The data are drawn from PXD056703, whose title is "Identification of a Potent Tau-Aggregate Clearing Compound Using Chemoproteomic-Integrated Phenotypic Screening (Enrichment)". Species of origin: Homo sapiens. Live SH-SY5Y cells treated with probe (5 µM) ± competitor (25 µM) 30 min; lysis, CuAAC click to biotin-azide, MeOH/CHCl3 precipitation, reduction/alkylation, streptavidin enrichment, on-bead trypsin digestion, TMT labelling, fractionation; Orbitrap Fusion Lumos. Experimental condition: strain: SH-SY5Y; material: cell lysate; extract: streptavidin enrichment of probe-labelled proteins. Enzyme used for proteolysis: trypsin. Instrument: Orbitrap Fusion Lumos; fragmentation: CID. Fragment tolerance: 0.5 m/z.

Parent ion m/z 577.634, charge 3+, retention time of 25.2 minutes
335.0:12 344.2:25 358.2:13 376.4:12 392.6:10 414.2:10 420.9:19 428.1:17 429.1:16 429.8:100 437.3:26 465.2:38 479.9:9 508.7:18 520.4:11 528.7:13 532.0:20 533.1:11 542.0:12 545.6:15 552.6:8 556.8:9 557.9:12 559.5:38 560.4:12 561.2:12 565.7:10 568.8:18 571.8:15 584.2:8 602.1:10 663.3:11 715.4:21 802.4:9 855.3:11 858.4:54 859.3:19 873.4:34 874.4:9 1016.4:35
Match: EK(tmt)DISAPNDGTAQR (confidence 85%) / something unlisted (confidence 15%)
Chemical formula: C68[13C]4H120N21[15N]O27 | Calculated mass: 1729.8798 Da | Intensity explained: 55% | Cleavages seen: 4 of 13 | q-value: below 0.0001 | Source protein: Tyrosyl-DNA phosphodiesterase 1 (TDP1, Q9NUW8) | Protein positions: 113-126 | Species: Homo sapiens | Neutral mass: 1729.880 Da
Fragment ions:
335.0 12 ?
344.2 25 ?
358.2 13 b4^2
376.4 12 ?
392.6 10 ?
414.2 10 ?
420.9 19 ?
428.1 17 ?
429.1 16 ?
429.8 100 y8^2
437.3 26 b6^2
465.2 38 y9^2
479.9 9 ?
508.7 18 y10^2
520.4 11 ?
528.7 13 ?
532.0 20 ?
533.1 11 ?
542.0 12 ?
545.6 15 ?
552.6 8 ?
556.8 9 ?
557.9 12 ?
559.5 38 ?
560.4 12 ?
561.2 12 ?
565.7 10 ?
568.8 18 ?
571.8 15 precursor-H2O^3
584.2 8 b3-H2O
602.1 10 b3
663.3 11 ?
715.4 21 b4
802.4 9 b5
855.3 11 b6-H2O
858.4 54 y8
859.3 19 y8 M+1
873.4 34 b6
874.4 9 b6 M+1
1016.4 35 y10